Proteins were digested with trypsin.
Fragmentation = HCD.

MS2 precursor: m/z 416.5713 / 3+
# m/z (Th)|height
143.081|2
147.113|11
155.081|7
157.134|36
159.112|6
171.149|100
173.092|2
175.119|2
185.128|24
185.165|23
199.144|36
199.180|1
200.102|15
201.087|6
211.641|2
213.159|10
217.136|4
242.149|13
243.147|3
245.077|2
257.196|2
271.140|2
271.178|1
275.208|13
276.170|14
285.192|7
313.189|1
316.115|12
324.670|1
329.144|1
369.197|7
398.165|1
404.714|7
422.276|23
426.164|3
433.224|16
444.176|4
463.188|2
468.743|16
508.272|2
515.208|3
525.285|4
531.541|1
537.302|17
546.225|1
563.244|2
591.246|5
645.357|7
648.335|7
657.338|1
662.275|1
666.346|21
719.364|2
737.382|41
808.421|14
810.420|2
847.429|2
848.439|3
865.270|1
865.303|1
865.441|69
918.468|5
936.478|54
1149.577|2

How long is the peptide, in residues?
It has 12 residues.

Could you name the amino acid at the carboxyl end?
Lysine, symbol K.

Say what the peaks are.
{"int AA": 143.08, "y(1)": 147.11, "int LA-CO": 157.13, "a(2)": 171.15, "int AE-CO": 173.09, "int LA": 185.13, "int VL-CO": 185.17, "b(2)": 199.14, "int AGA": 200.10, "int AE": 201.09, "y(3)++": 211.64, "int VL": 213.16, "int LAG": 242.15, "int ED": 245.08, "y(2)-H2O": 257.20, "int AGAA": 271.14, "y(2)": 275.21, "int FK": 276.17, "int LAGA": 313.19, "int AED": 316.12, "y(5)-H2O++": 324.67, "int GAAE": 329.14, "y(6)++": 369.20, "y(7)++": 404.71, "y(3)": 422.28, "y(8)++": 433.22, "y(9)++": 468.74, "y(10)++": 525.29, "y(4)": 537.30, "y(5)-H2O": 648.34, "y(5)": 666.35, "y(6)": 737.38, "y(7)": 808.42, "y(8)-H2O": 847.43, "y(8)-H2O 13C": 848.44, "y(8)": 865.44, "y(9)-H2O": 918.47, "y(9)": 936.48}

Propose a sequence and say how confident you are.
VVLAGAAEDFKK (99%)

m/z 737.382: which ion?
m/z 737.382 is labelled y(6), which refers to the last 6 residues (AEDFKK), charge 1+.

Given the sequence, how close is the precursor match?
That is an error of -0.1 ppm, since the calculated m/z is 416.5713.